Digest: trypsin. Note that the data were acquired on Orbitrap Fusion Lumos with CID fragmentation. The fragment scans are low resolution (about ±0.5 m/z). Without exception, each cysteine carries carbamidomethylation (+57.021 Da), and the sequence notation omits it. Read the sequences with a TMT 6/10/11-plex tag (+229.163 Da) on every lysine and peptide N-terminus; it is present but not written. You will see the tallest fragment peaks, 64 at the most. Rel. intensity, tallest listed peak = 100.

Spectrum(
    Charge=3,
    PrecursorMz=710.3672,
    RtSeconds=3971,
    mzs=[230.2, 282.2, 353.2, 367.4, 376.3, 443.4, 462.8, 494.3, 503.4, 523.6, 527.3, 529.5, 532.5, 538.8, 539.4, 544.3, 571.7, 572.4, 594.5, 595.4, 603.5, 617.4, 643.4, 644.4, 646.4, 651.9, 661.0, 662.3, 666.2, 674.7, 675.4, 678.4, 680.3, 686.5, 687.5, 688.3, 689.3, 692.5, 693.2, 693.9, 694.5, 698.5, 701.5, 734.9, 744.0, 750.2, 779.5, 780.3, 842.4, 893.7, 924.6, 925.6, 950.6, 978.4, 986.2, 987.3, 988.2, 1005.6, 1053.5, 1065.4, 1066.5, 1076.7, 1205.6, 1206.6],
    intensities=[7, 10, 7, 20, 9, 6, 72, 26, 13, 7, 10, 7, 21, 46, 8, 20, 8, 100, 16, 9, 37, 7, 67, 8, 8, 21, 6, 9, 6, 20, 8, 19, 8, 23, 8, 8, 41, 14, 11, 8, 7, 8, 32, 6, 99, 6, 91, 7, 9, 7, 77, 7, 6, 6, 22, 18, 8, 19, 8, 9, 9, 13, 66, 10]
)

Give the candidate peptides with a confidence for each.
NVTPNSYAEPLAAPGGGER, probability 0.99

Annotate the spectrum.
572.4 y(6) | 643.4 y(7) | 924.6 y(10) | 462.8 y(10)^2 | 1053.5 y(11) | 688.3 y(14)^2 | 893.7 y(18)^2 | 443.4 b(2) | 544.3 b(3) | 842.4 b(6) | 1005.6 b(7) | 503.4 b(7)^2 | 1076.7 b(8) | 1205.6 b(9) | 603.5 b(9)^2 | 651.9 b(10)^2 | 744.0 b(12)^2 | 779.5 b(13)^2 | 594.5 b(9)-H2O^2 | 734.9 b(12)-H2O^2 | 527.3 y(11)^2 or b(3)-NH3 | 925.6 y(10) 13C | 1206.6 b(9) 13C

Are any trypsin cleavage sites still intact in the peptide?
Zero.

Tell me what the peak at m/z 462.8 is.
m/z 462.8 = y(10)^2; the last 10 residues (PLAAPGGGER), charge 2+.

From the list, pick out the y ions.
y6, y7, y10, y11, y14 and y18.

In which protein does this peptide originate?
Homeobox protein Hox-C10 (HOXC10, Q9NYD6), residues 6 to 24.